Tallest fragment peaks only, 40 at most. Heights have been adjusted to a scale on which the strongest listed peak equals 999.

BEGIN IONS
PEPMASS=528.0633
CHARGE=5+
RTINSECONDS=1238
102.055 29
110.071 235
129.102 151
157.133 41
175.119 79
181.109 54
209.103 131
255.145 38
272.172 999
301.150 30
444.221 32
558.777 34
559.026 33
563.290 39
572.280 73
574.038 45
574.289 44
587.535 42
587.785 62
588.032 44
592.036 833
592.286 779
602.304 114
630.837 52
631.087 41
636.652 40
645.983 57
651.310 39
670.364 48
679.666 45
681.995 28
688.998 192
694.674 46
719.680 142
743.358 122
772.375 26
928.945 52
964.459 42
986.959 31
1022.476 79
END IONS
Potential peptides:
- HALAEEERDLLERQNMEKGDPR (very likely, 90%)
PTMs: none; Precursor mass error: +1.1 ppm; Intensity explained: 41%; Source protein: Uncharacterized protein (Amuc_1054, B2UQZ5); Taxon: Akkermansia muciniphila; Observed mass: 2635.280 Da
Matched peaks: 102.055 Imm-E, 110.071 Imm-H, 175.119 y1, 181.109 a2, 209.103 b2, 255.145 y2-NH3, 272.172 y2, 301.150 int KGD, 444.221 y4, 602.304 b15^3, 645.983 b16^3, 651.310 b6, 688.998 b17^3, 772.375 y19^3

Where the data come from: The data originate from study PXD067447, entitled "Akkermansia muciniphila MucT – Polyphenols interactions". The origin of the sample is Akkermansia muciniphila ATCC BAA-835. The sample: strain: MucT (ATCC BAA-835); material: cells; medium: basal medium; treatment: vehicle control; time: 21 h. The digest was prepared with trypsin. Recorded with HCD fragmentation (instrument: Orbitrap Exploris 480).